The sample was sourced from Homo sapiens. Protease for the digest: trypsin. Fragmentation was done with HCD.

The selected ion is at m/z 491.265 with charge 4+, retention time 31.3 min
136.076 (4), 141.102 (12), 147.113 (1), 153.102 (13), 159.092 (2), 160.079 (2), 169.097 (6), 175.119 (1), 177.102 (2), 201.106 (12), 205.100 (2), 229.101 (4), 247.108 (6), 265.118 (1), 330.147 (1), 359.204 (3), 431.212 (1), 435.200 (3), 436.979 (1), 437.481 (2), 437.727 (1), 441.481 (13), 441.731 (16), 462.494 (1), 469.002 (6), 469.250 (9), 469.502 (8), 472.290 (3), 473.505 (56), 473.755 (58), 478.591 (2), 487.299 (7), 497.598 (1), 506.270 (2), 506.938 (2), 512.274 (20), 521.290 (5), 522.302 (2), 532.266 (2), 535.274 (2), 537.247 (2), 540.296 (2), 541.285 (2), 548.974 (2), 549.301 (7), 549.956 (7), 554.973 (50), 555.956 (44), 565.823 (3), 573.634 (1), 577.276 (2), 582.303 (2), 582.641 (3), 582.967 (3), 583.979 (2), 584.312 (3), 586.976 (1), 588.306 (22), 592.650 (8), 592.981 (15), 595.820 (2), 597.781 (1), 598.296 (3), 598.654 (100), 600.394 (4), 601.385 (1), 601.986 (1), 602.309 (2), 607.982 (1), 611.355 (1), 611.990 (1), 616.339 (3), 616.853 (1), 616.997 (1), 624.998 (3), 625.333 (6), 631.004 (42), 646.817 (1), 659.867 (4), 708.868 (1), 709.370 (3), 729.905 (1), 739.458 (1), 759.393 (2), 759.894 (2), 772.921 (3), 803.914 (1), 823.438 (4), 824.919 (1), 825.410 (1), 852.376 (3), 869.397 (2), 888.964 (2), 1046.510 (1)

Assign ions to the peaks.
598.654,y15^3+
473.755,y16^4+ iso1
473.505,y16^4+
554.973,y14^3+
631.004,y16^3+
141.102,a2
487.299,y4
169.097,b2
521.290,y13^3+
823.438,y14-NH3^2+
659.867,y11^2+
565.823,y9^2+
772.921,y13-NH3^2+
159.092,imm. W
888.964,y15-NH3^2+
147.113,y1
739.458,y6-NH3
330.147,internal PMT

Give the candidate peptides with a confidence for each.
APMTSRSTSTWRIPSRK
Conf.: 99%